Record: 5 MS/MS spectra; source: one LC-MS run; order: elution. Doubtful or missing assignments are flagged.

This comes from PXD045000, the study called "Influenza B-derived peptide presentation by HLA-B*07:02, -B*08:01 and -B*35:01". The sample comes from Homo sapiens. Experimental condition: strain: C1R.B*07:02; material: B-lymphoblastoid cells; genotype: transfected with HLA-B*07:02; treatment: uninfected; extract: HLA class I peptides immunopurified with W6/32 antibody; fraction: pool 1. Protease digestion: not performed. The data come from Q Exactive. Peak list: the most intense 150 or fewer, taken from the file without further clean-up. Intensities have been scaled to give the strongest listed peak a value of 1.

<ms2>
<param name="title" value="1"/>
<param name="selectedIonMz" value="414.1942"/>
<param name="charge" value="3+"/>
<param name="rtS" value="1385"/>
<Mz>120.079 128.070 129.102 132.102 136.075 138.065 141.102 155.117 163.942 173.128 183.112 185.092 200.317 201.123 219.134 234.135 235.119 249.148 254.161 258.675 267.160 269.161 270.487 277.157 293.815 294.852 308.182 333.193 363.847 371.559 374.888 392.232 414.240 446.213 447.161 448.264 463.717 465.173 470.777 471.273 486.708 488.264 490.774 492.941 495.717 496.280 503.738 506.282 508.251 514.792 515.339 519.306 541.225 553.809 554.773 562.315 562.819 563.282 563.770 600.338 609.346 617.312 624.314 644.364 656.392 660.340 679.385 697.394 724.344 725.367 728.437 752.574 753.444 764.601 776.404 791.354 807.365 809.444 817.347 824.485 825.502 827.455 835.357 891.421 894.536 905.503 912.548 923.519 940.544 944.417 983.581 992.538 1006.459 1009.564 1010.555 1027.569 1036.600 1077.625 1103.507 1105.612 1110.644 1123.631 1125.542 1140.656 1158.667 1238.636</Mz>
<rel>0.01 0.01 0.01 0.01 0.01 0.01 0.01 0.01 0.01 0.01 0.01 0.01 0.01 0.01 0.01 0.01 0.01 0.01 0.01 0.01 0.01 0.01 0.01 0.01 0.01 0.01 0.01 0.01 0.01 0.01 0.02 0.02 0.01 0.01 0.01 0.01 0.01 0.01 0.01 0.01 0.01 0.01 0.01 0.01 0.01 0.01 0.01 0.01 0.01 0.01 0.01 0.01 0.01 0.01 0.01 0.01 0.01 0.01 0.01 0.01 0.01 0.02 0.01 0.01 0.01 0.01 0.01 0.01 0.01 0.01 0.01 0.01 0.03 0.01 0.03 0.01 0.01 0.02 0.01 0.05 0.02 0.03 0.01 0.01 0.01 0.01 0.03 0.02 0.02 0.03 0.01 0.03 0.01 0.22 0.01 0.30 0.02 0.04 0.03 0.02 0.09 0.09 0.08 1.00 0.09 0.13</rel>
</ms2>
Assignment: HPDDSRYTHL, favoured, 75%; or none of these, outside chance, 25%
Peaks accounted for:
- 132.102: y1 +L
- 269.161: y2 +H
- 776.404: y6
- 891.421: y7 +D
- 446.213: y7++
- 1006.459: y8 +D
- 503.738: y8++
- 1103.507: y9 +P
- 235.119: b2 +HP
- 465.173: b4 +DD
- 486.708: b8++
- 447.161: b4-H2O
- 136.075: imm(Y)

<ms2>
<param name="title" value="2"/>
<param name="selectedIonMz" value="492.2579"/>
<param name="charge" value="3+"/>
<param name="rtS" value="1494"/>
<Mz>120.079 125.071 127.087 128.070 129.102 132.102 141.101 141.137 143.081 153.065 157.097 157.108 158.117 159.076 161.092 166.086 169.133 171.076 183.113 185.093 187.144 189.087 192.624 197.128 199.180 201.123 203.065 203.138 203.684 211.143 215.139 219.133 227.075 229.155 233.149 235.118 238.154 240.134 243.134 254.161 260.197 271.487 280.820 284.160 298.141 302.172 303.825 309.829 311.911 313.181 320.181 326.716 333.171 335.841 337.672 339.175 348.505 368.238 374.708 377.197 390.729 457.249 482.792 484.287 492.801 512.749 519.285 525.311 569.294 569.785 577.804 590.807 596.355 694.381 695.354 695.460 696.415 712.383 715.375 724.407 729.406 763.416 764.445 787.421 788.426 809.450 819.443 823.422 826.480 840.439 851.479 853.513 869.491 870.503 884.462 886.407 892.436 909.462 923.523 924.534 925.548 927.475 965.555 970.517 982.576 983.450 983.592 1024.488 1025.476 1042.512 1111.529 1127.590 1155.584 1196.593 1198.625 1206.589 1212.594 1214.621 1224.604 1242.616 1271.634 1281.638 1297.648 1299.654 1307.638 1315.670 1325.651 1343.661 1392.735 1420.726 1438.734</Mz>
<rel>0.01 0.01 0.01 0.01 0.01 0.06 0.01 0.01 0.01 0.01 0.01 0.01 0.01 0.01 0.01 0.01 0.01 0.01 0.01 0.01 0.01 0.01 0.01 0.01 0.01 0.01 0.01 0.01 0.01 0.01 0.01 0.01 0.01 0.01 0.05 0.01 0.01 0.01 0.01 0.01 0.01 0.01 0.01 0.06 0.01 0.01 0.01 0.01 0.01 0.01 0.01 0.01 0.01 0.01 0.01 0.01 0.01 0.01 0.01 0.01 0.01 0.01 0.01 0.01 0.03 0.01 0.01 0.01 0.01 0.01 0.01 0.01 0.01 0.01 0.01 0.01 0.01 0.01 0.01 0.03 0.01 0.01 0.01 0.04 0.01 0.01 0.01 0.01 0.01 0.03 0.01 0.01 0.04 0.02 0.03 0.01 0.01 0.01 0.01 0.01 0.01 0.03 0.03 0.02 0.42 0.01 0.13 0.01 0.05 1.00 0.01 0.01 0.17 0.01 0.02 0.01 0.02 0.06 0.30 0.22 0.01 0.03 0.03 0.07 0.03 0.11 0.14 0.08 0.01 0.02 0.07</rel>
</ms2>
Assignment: RPRGGTSQSDISTL, probable, 90%
Peaks accounted for:
- 132.102: y1 +L
- 233.149: y2 +T
- 320.181: y3 +S
- 254.161: b2 +RP
- 313.181: b6++
- 712.383: b7 +S
- 840.439: b8 +Q
- 927.475: b9 +S
- 1155.584: b11 +DI
- 1242.616: b12 +S
- 1343.661: b13 +T
- 215.139: y2-H2O
- 302.172: y3-H2O
- 695.354: b7-NH3
- 823.422: b8-NH3
- 909.462: b9-H2O
- 1024.488: b10-H2O
- 1025.476: b10-NH3
- 512.749: b10-H2O++
- 569.294: b11-H2O++
- 569.785: b11-NH3++
- 1224.604: b12-H2O
- 1325.651: b13-H2O
- 1127.590: a11
- 1214.621: a12
- 1315.670: a13
- 159.076: internal-GT
- 161.092: internal-TS-CO
- 171.076: internal-TS-H2O
- 183.113: internal-IS-H2O
- 189.087: internal-TS
- 201.123: internal-IS
- 203.065: internal-SD

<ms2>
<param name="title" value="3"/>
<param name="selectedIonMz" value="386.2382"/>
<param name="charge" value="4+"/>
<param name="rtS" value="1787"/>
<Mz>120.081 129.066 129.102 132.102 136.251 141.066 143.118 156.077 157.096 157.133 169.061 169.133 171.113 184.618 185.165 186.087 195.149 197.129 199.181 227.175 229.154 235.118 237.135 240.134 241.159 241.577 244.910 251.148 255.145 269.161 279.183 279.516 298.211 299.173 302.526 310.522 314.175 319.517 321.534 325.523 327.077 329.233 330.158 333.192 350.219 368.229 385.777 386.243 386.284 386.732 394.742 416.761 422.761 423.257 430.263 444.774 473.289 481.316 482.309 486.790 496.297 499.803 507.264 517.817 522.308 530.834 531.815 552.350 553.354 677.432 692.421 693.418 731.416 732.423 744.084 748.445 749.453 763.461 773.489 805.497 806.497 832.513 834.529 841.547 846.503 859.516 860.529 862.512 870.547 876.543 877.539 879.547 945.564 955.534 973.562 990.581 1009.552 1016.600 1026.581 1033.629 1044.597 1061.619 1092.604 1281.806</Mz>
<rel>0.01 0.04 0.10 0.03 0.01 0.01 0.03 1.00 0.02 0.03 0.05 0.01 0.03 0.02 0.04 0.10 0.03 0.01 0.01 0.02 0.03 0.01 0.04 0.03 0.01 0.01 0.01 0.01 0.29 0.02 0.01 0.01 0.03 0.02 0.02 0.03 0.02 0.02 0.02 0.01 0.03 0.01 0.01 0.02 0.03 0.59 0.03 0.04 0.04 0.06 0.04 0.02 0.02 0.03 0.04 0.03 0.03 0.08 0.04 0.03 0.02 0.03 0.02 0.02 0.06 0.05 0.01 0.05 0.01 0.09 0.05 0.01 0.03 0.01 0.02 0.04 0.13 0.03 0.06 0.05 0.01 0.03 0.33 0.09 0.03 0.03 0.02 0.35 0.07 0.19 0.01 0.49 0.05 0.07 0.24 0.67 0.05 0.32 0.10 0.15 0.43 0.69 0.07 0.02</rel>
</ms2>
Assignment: GQKKLHGLQAILVH, secure, 99%
Peaks accounted for:
- 156.077: y1 +H
- 255.145: y2 +V
- 368.229: y3 +L
- 184.618: y3++
- 481.316: y4 +I
- 241.159: y4++
- 552.350: y5 +A
- 186.087: b2 +GQ
- 692.421: b6
- 990.581: b9 +GLQ
- 1061.619: b10 +A
- 237.135: y2-H2O
- 350.219: y3-H2O
- 169.061: b2-NH3
- 422.761: b8-H2O++
- 423.257: b8-NH3++
- 973.562: b9-NH3
- 486.790: b9-H2O++
- 1044.597: b10-NH3
- 522.308: b10-H2O++
- 1033.629: a10
- 143.118: internal-GL-CO
- 171.113: internal-GL
- 199.181: internal-IL-CO
- 227.175: internal-IL
- 251.148: internal-LH
- 298.211: internal-AIL
- 299.173: internal-GLQ
- 553.354: y5 isotope
- 693.418: b6 isotope

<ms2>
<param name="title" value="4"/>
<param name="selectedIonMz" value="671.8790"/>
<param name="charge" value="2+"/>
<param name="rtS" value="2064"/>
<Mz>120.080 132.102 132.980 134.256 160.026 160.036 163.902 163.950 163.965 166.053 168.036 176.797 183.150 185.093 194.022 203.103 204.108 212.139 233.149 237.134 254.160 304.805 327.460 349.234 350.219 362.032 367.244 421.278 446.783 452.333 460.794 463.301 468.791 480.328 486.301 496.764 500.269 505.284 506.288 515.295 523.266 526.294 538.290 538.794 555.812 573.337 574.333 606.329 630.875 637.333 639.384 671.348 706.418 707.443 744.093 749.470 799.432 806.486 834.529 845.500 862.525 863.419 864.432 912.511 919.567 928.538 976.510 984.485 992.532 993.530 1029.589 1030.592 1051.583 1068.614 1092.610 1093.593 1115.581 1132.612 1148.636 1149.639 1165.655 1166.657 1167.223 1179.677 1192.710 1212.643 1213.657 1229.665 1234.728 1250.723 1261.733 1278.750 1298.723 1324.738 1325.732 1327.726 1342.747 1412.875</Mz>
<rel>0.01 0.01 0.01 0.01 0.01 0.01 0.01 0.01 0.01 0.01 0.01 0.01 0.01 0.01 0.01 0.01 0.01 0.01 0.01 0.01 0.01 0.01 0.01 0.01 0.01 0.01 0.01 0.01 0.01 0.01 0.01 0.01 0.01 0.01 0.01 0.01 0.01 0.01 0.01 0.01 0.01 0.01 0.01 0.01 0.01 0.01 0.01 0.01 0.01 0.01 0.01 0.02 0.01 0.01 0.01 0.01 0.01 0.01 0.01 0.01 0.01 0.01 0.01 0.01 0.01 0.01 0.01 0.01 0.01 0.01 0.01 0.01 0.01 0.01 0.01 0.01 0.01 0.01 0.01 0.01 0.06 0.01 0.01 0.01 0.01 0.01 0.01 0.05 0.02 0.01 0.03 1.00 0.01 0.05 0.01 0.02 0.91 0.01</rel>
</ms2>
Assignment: IPRLPERM[Oxidation]TTL, uncertain, 60%; or none of these, uncertain, 40%
Peaks accounted for:
- 132.102: y1 +L
- 233.149: y2 +T
- 637.333: y5 +RM[Oxidation]T
- 863.419: y7 +PE
- 976.510: y8 +L
- 1132.612: y9 +R
- 1229.665: y10 +P
- 367.244: b3 +IPR
- 480.328: b4 +L
- 706.418: b6 +PE
- 862.525: b7 +R
- 505.284: b8++ +M[Oxidation]
- 555.812: b9++ +T
- 606.329: b10++ +T
- 573.337: y5-CH4SO
- 799.432: y7-CH4SO
- 912.511: y8-CH4SO
- 1068.614: y9-CH4SO
- 1115.581: y9-NH3
- 1212.643: y10-NH3
- 349.234: b3-H2O
- 350.219: b3-NH3
- 463.301: b4-NH3
- 845.500: b7-NH3
- 992.532: b8-NH3
- 496.764: b8-NH3++
- 1092.610: b9-H2O
- 1093.593: b9-NH3
- 183.150: a2
- 452.333: a4
- 834.529: a7
- 1342.747: prec
- 993.530: b8-NH3 isotope
- 1213.657: y10-NH3 isotope

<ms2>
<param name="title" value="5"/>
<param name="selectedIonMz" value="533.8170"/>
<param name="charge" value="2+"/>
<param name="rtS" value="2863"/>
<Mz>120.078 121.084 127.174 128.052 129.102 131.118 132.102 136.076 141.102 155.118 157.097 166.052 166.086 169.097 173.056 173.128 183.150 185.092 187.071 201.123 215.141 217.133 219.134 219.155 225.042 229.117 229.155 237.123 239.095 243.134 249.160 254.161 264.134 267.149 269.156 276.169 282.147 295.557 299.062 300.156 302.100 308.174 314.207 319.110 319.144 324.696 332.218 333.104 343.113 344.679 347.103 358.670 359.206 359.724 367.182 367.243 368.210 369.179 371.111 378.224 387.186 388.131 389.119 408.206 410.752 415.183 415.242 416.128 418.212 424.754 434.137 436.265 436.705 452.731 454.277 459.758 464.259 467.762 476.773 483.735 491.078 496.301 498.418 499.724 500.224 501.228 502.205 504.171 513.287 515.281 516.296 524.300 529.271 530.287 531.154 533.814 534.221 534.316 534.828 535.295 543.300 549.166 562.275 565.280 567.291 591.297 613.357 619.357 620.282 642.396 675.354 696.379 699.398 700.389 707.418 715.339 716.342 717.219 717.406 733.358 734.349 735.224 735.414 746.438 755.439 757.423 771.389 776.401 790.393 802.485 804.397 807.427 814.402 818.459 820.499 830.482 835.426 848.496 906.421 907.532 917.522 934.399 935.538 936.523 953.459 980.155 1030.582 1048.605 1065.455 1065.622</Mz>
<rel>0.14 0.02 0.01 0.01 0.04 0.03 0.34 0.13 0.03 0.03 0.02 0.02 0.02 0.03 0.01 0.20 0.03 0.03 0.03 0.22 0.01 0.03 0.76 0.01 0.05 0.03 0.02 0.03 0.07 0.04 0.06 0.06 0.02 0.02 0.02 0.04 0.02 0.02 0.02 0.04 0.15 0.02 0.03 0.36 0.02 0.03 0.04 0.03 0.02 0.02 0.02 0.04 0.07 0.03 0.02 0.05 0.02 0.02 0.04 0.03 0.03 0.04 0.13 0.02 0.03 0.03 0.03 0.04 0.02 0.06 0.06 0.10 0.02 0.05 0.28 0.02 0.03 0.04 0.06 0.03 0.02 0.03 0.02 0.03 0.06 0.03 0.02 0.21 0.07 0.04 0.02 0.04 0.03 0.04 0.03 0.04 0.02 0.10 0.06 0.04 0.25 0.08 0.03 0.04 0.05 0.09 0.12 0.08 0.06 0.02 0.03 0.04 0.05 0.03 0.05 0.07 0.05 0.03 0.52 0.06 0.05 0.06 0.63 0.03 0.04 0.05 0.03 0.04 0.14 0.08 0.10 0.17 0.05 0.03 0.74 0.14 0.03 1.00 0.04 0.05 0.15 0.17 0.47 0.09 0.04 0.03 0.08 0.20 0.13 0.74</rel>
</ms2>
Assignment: RPLSPPSLSL, secure, 99%
Peaks accounted for:
- 132.102: y1 +L
- 219.134: y2 +S
- 332.218: y3 +L
- 516.296: y5 +PS
- 613.357: y6 +P
- 700.389: y7 +S
- 254.161: b2 +RP
- 367.243: b3 +L
- 454.277: b4 +S
- 276.169: b5++ +P
- 324.696: b6++ +P
- 735.414: b7 +S
- 368.210: b7++
- 848.496: b8 +L
- 424.754: b8++
- 935.538: b9 +S
- 201.123: y2-H2O
- 314.207: y3-H2O
- 436.265: b4-H2O
- 717.406: b7-H2O
- 359.206: b7-H2O++
- 830.482: b8-H2O
- 917.522: b9-H2O
- 459.758: b9-NH3++
- 707.418: a7
- 820.499: a8
- 907.532: a9
- 533.814: prec++
- 157.097: internal-SP-CO
- 185.092: internal-SP
- 264.134: internal-SPP-H2O
- 282.147: internal-SPP
- 369.179: internal-SPPS